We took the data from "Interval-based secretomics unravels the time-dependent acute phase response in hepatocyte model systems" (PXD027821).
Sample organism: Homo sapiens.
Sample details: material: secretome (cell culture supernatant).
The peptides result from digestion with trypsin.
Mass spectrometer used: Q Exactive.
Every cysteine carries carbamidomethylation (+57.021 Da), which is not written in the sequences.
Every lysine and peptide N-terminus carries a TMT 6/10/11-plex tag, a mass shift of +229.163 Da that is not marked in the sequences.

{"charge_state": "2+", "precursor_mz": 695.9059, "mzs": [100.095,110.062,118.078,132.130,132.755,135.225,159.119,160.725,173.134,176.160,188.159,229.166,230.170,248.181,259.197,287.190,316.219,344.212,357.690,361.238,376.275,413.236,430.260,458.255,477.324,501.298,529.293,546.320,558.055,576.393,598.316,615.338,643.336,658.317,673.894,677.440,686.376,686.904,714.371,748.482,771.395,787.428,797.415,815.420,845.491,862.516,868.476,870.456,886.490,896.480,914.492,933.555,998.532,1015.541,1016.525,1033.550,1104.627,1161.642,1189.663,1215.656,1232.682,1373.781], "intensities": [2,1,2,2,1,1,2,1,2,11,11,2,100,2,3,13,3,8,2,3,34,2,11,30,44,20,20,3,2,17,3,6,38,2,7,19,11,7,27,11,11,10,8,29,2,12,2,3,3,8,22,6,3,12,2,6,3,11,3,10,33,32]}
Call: GGNANATVTK (high, 99%)
Modifications: only the fixed ones; Calculated mass: 1389.7982 Da; Matched intensity: 75%; Measured neutral mass: 1389.797 Da; Residues the ladder does not order: none
Fragment ions:
- whole tag, 230.17
- y2, 477.32
- b5, 643.34
- y1, 376.28
- b3, 458.26
- b7, 815.42
- b6, 714.37
- b8, 914.49
- b4, 529.29
- a4, 501.30
- y4, 677.44
- y3, 576.39
- b1, 287.19
- b9, 1015.54
- y6, 862.52
- y5, 748.48
- a6, 686.38
- a3, 430.26
- a7, 787.43
- b2, 344.21
- b8-H2O, 896.48
- b7-H2O, 797.42
- precursor-H2O 2+, 686.90
- y7, 933.56
- a5, 615.34
- a2, 316.22
- a1, 259.20
- a8, 886.49
- y9, 1104.63
- y6-NH3, 845.49